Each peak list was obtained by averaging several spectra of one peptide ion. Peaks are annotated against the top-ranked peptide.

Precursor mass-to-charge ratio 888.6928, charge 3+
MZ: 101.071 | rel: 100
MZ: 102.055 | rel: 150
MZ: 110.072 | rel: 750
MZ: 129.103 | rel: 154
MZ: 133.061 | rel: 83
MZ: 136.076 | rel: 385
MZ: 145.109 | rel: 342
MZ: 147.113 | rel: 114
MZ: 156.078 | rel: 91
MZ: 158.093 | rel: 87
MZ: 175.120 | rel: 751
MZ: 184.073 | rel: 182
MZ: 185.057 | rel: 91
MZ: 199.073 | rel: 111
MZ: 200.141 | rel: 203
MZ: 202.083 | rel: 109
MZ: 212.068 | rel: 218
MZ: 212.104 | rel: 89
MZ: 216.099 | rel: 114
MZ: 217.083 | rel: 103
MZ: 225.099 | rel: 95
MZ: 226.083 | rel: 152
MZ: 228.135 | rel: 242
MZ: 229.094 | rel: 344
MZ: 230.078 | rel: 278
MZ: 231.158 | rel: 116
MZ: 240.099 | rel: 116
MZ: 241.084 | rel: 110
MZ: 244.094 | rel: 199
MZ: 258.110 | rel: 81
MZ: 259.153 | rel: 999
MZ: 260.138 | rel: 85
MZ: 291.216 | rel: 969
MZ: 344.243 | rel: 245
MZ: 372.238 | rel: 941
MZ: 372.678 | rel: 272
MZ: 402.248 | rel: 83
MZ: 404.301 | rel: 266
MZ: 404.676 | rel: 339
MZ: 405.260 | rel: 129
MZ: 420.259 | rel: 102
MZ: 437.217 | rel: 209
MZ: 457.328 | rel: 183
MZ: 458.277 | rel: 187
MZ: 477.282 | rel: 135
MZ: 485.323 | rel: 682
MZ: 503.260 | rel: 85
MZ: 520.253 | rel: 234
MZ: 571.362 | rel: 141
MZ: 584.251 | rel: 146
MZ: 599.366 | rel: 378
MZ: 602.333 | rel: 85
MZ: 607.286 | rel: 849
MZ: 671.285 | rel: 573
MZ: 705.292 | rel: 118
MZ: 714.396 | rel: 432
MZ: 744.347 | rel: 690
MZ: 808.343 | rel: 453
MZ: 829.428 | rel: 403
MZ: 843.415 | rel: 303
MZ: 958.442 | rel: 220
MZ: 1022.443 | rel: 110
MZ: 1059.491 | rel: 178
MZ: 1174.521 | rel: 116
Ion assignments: 110.072 -> imm. H, 145.109 -> intact tag, 158.093 -> y1-NH3, 175.120 -> y1, 199.073 -> internal DT-H2O, 200.141 -> internal LN-CO, 202.083 -> internal ND-CO, 217.083 -> internal DT, 225.099 -> internal HS, 228.135 -> internal LN, 230.078 -> internal ND, 231.158 -> a1, 259.153 -> b1, 344.243 -> a2, 372.238 -> b2, 372.678 -> y6-CH4SO 2+, 404.676 -> y6 2+, 437.217 -> y3, 457.328 -> a3, 485.323 -> b3, 520.253 -> y4-CH4SO, 571.362 -> a4, 584.251 -> y4, 599.366 -> b4, 607.286 -> y5-CH4SO, 671.285 -> y5, 705.292 -> y12 2+, 714.396 -> b5, 744.347 -> y6-CH4SO, 808.343 -> y6, 829.428 -> b6, 843.415 -> y7-CH4SO, 958.442 -> y8-CH4SO, 1022.443 -> y8, 1059.491 -> y9-CH4SO, 1174.521 -> y10-CH4SO
Hits:
1. (itraq4)-NILNDDGS(ph)SDGNDTDVHSM(ox)FDR (prob. 0.55)
2. (itraq4)-NILNDDGSS(ph)DGNDTDVHSM(ox)FDR (prob. 0.35)
3. (itraq4)-NILNDDGSSDGNDT(ph)DVHSM(ox)FDR (prob. 0.05)
These differ only in where the modification sits.

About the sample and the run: Sample source (organism): Plasmodium falciparum. Fragmentation was carried out by HCD.